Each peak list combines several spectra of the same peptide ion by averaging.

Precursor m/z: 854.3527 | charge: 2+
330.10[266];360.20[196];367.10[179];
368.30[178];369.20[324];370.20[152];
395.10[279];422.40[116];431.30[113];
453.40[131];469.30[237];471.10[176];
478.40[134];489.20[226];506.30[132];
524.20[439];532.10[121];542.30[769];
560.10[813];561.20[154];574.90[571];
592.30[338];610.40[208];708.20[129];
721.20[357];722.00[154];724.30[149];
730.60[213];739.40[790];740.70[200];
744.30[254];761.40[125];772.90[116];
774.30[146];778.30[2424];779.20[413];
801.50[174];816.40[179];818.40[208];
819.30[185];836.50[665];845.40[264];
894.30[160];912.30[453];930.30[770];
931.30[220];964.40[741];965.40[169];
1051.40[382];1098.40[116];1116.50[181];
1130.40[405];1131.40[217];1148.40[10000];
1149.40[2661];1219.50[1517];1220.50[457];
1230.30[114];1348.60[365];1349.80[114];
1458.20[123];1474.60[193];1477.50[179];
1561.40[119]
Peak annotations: b4 = 489.20 | b5-H2O = 542.30 | b5 = 560.10 | b5 iso1 = 561.20 | y10 2+ = 574.90 | y5 = 592.30 | y11 2+ = 610.40 | y6 = 721.20 | y13 2+ = 739.40 | b7 = 744.30 | y7 = 778.30 | y7 iso1 = 779.20 | prec-H2O 2+ = 845.40 | b8-H2O = 912.30 | b8 = 930.30 | b8 iso1 = 931.30 | y8 = 964.40 | y8 iso1 = 965.40 | y9 = 1051.40 | y10-H2O = 1130.40 | y10 = 1148.40 | y10 iso1 = 1149.40 | y11 = 1219.50 | y11 iso1 = 1220.50 | y12 = 1348.60
Call: TEEEAPSWGENDESK
Match confidence: secure, 99%
Modifications: none
Formula: C70H102N18O32
Matched intensity: 78%
Backbone bonds with an ion: 9 of 14
Source protein: Vacuolar transporter chaperone complex subunit 2 (vtc2, O13718)
Protein positions: 31-45
Residues whose order the peaks leave open: T1-E2, N11-K15

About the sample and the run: The sample was obtained from Schizosaccharomyces pombe. The technique used to fragment the peptides was CID. Fragment tolerance: 0.5 m/z.